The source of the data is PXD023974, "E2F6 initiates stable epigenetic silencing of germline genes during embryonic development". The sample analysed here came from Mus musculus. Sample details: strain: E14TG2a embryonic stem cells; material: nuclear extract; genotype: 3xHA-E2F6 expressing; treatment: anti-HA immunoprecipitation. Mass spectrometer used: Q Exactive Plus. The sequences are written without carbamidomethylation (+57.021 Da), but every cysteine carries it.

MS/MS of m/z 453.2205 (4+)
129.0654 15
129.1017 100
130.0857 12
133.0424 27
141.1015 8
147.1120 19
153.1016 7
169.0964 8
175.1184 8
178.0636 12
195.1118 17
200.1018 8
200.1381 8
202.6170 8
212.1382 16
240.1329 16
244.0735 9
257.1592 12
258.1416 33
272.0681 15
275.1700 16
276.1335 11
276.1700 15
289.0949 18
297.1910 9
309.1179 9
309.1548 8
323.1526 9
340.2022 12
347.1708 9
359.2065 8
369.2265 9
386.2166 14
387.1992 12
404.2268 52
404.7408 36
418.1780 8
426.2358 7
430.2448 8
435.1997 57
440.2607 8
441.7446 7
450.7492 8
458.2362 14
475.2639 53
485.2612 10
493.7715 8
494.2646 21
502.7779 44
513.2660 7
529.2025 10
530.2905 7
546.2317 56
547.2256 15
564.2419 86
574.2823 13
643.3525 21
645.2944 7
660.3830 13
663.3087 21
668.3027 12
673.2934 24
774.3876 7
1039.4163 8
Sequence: KFQAPAKESCVECQK (very high, 99%)
PTMs: only the fixed ones
Molecular formula: C76H124N22O25S2
Monoisotopic mass: 1808.8549 Da
Error: -1.1 ppm
Share of listed intensity explained: 74%
Bond coverage: 12 of 14
Protein's organism: Mus musculus
Order not fixed by the main ion series: K1-F2, P5-A6
Identified fragments: y1-H2O = 129.1017, y1-NH3 = 130.0857, C(cam) immonium = 133.0424, int(AP-CO) = 141.1015, y1 = 147.1120, int(AP) = 169.0964, int(QA) = 200.1018, int(AK) = 200.1381, b3²⁺ = 202.6170, int(APA) = 240.1329, y2-H2O = 257.1592, y2-NH3 = 258.1416, y2 = 275.1700, int(FQ) = 276.1335, b2 = 276.1700, int(CQ) = 289.0949, int(PAK) = 297.1910, y5-H2O²⁺ = 323.1526, int(FQA) = 347.1708, b3-NH3 = 387.1992, b3 = 404.2268, y3-NH3 = 418.1780, int(PAKE) = 426.2358, y3 = 435.1997, b8-H2O²⁺ = 441.7446, b8²⁺ = 450.7492, b4-NH3 = 458.2362, b4 = 475.2639, b9-H2O²⁺ = 485.2612, b9²⁺ = 494.2646, int(PAKES) = 513.2660, y4-H2O = 546.2317, y4-H2O M+1 = 547.2256, y4 = 564.2419, b10²⁺ = 574.2823, b6 = 643.3525, y5-H2O = 645.2944, y5 = 663.3087, y11²⁺ = 668.3027, int(PAKESC) = 673.2934, y8 = 1039.4163